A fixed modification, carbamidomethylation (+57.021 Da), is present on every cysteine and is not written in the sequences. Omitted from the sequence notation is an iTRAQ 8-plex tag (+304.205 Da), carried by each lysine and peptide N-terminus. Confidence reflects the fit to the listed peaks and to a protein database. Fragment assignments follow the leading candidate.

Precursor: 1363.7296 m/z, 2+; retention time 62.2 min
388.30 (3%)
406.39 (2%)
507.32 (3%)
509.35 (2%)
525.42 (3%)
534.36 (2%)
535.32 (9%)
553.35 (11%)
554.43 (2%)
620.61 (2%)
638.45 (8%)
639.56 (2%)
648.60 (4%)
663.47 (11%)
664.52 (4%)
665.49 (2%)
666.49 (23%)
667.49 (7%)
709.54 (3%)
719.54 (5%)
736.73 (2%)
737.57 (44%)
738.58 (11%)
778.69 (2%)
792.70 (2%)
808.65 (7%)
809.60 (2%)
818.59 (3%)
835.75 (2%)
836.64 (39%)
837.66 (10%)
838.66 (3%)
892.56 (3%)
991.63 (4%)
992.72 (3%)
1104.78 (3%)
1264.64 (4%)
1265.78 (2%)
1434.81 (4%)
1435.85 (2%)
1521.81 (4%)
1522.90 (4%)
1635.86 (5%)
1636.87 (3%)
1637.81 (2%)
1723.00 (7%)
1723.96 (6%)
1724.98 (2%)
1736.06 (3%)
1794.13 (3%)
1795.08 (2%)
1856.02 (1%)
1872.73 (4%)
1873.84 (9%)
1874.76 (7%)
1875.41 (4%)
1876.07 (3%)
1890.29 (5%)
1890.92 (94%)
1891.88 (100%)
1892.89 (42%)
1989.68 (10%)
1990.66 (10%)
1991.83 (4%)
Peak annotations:
- y4, 534.36
- y5, 663.47
- y7, 892.56
- y8, 991.63
- y9, 1104.78
- y10, 1264.64
- y12, 1434.81
- y13, 1521.81
- y14, 1635.86
- y15, 1723.00
- y17, 1890.92
- b1, 406.39
- b2, 553.35
- b3, 666.49
- b4, 737.57
- b5, 836.64
- b14, 1736.06
- y17-NH3, 1873.84
- b2-H2O, 535.32
- b3-H2O, 648.60
- b4-H2O, 719.54
- b5-H2O, 818.59
- a2, 525.42
- a3, 638.45
- a4, 709.54
- a5, 808.65
- b2 isotope, 554.43
- y5 isotope, 664.52
- b3 isotope, 667.49
- b4 isotope, 738.58
- b5 isotope, 837.66
- y10 isotope, 1265.78
- y12 isotope, 1435.85
- y13 isotope, 1522.90
- y14 isotope, 1636.87
- y15 isotope, 1723.96
- y17-NH3 isotope, 1874.76
- y17 isotope, 1891.88
Call: TFIAVPASNSGLCIVNDELFVR (confidence 99%)
Monoisotopic mass: 2725.4416 Da
Precursor error: +1.1 ppm
Observed mass: 2725.445 Da

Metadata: The origin of the sample is Rattus rattus. Experimental condition: material: INS-1E insulinoma cells; strain: INS-1E. Proteolysis was carried out with trypsin. Fragmentation was carried out by CID, with LTQ Orbitrap Velos as the instrument. Fragments were measured at unit resolution, so match them within 0.5 m/z.